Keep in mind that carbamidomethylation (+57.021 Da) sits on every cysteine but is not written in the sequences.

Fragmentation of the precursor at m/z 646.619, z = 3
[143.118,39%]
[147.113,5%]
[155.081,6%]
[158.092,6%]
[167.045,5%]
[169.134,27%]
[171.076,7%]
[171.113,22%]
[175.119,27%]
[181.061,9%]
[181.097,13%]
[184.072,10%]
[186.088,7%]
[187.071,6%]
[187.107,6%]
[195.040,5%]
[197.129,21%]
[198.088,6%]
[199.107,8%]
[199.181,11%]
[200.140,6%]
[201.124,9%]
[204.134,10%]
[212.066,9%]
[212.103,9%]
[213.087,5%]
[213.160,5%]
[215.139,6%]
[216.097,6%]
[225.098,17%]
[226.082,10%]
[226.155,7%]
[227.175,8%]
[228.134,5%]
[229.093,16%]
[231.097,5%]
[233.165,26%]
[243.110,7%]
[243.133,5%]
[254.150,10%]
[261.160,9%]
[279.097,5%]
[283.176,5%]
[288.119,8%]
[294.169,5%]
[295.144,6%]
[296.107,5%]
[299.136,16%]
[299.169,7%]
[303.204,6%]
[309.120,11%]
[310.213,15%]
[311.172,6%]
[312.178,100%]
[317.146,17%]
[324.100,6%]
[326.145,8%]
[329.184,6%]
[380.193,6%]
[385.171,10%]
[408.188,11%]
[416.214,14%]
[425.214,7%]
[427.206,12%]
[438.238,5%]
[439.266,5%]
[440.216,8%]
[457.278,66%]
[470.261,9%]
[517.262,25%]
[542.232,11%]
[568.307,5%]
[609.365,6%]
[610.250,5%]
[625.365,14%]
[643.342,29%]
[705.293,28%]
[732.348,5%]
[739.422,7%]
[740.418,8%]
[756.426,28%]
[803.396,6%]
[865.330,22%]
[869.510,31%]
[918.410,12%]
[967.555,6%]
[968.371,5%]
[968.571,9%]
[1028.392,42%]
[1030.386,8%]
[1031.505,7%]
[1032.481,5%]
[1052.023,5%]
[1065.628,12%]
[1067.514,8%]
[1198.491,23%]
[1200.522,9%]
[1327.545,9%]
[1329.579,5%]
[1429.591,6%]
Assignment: GLQNPTEGIYCYDDHR (confidence 99%)
Backbone bonds with an ion: 11 of 15
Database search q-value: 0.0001
Protein match: Pentafunctional AROM polypeptide (MMYC01_210504, A0A175VQK6)
Location: 781-796
Taxon: Madurella mycetomatis
Residues whose order the peaks leave open: G1-L2, N4-T6, G8-I9
Peak identities: a2 at 143.118 | y1-NH3 at 158.092 | b2 at 171.113 | y1 at 175.119 | int. TEG at 288.119 | y2-H2O at 294.169 | b3 at 299.169 | y2 at 312.178 | int. PTEG at 385.171 | y3 at 427.206 | y4 at 542.232 | y5 at 705.293 | y6 at 865.330 | y7 at 1028.392 | y9 at 1198.491 | y10 at 1327.545

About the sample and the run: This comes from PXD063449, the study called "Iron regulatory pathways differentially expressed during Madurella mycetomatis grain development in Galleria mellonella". The analysed material came from Madurella mycetomatis. Recorded for this sample: strain: MM55; material: mycelia; treatment: iron limitation; time: 7 days; medium: iron-deplete yeast nitrogen base with glucose and glutamine, pH 6.5; extract: SDS lysate, FASP tryptic digest. enzyme=trypsin. How were the spectra acquired? On Q Exactive, using HCD.